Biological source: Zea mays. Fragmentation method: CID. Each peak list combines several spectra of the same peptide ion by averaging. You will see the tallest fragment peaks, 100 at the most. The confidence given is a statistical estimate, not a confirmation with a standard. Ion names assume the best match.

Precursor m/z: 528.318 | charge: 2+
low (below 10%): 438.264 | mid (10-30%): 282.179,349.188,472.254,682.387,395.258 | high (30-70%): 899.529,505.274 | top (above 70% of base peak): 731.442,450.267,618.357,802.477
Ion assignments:
| m/z | ion |
|---|---|
| 349.188 | y3 |
| 505.274 | y5 |
| 618.357 | y6 |
| 731.442 | y7 |
| 802.477 | y8 |
| 899.529 | y9 |
| 450.267 | y9 2+ |
| 438.264 | b5 |
| 282.179 | internal PAI |
| 395.258 | internal PAII |
Peptide call: GVPAIIGVMAK
ID confidence: almost certain
Calculated mass: 1054.6209 Da; Intensity explained: 95%; Cleavages seen: 6 of 10; Residues whose order the peaks leave open: G1-V2, G7-V8, M9-K11